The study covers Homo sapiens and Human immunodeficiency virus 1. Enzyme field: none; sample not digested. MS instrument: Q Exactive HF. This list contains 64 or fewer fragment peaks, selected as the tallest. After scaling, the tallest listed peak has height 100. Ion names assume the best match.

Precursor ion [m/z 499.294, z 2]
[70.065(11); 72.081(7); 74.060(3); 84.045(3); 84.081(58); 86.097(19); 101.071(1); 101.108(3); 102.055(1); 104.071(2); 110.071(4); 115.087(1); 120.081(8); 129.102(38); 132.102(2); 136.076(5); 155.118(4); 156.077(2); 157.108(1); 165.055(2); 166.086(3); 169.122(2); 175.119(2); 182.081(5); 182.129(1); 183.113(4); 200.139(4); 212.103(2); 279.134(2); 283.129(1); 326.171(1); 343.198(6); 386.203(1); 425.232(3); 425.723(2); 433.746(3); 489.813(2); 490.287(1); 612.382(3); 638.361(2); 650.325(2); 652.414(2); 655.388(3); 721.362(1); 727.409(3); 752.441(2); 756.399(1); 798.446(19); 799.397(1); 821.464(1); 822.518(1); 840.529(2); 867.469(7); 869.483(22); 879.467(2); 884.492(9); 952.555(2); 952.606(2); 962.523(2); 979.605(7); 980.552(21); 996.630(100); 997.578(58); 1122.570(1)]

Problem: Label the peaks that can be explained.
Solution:
132.10	y1 +L
343.20	y3 +PN
612.38	y5 +RL
727.41	y6 +D
798.45	y7 +A
869.48	y8 +A
200.14	b2 +KA
386.20	b4 +AD
655.39	b6 +RL
752.44	b7 +P
433.75	b8²⁺ +N
326.17	y3-NH3
182.13	b2-H2O
183.11	b2-NH3
638.36	b6-NH3
425.23	b8-NH3²⁺
101.11	a1
490.29	precursor-H2O²⁺
997.58	precursor
70.07	imm. P
84.08	imm. K-NH3
86.10	imm. L/I

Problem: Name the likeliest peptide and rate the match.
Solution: KAADRLPNL (99%)

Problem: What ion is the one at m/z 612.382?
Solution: The ion y5 gives the peak at m/z 612.382; it corresponds to the last 5 residues (RLPNL), charge 1+.

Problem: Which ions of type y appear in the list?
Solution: y1, y3, y5, y6, y7 and y8.

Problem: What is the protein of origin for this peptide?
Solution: Target of Myb1 membrane trafficking protein (TOM1, O60784, Homo sapiens), residues 452 to 460.

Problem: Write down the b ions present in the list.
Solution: b2, b4, b6, b7 and b8.